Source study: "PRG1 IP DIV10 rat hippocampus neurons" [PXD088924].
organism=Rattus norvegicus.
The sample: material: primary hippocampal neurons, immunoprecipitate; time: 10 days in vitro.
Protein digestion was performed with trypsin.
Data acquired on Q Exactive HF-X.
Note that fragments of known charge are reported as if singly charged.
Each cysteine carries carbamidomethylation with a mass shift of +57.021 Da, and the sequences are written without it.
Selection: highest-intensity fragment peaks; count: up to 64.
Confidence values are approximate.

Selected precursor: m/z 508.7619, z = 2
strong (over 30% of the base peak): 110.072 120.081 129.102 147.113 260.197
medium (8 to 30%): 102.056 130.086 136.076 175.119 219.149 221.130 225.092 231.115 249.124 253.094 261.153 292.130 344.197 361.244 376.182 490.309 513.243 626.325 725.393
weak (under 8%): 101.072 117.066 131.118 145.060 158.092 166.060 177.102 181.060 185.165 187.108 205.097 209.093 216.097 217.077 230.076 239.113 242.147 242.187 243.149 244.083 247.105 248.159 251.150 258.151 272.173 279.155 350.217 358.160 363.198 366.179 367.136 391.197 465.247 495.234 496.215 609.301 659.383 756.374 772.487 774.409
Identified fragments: 147.113 = y1 +K, 261.153 = y2 +N, 376.182 = y3 +D, 513.243 = y4 +H, 626.325 = y5 +L, 725.393 = y6 +V, 363.198 = y6++, 465.247 = y8++ +GF, 145.060 = b2 +SG, 292.130 = b3 +F, 391.197 = b4 +V, 756.374 = b7 +LHD, 129.102 = y1-H2O, 130.086 = y1-NH3, 495.234 = y4-H2O, 496.215 = y4-NH3, 609.301 = y5-NH3, 117.066 = a2, 177.102 = int GF-CO, 205.097 = int GF, 230.076 = int DN, 251.150 = int LH, 253.094 = int HD, 350.217 = int VLH, 366.179 = int LHD, 367.136 = int HDN, 110.072 = immonium H, 120.081 = immonium F
Sequences that fit:
- SGFVLHDNK, 0.99
PTMs: none | Molecular formula: C45H69N13O14 | Monoisotopic mass: 1015.5087 Da | Precursor error: +0.5 ppm | Cleavages seen: 8 of 8 | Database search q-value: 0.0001 | Species: Rattus norvegicus | Observed mass: 1015.509 Da